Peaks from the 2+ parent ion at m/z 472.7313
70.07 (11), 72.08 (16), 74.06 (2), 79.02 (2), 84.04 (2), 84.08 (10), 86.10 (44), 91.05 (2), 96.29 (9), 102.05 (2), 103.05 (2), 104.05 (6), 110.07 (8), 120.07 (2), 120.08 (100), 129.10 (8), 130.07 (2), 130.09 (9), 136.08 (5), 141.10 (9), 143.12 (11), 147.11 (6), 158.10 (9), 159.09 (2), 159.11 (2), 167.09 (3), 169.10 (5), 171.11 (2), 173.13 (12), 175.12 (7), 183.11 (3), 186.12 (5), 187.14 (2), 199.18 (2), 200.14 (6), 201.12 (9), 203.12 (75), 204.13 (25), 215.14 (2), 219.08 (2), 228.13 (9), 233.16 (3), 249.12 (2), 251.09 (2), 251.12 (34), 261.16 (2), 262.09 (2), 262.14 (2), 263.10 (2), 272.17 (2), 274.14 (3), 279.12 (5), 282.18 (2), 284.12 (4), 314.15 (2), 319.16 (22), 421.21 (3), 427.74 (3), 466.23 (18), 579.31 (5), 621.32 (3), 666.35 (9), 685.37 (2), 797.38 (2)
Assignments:
84.08: imm(K-NH3)
86.10: imm(L/I)
104.05: imm(M)
120.08: imm(F)
129.10: y(1)-H2O
130.09: y(1)-NH3
147.11: y(1)
173.13: int SL-CO
183.11: int SL-H2O
201.12: int SL
219.08: int MS
233.16: int LF-CO
251.12: a(2)
261.16: int LF
279.12: b(2)
319.16: y(2)
466.23: y(3)
579.31: y(4)
666.35: y(5)
797.38: y(6)
Candidate: FMSLFD[Carbamidomethyl]K
Estimated confidence: leaning, 70%
Other possibilities: none in contention

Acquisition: The sample derives from Escherichia coli. Protease used: trypsin. Mass spectrometer: Q Exactive. Fragmentation method: HCD.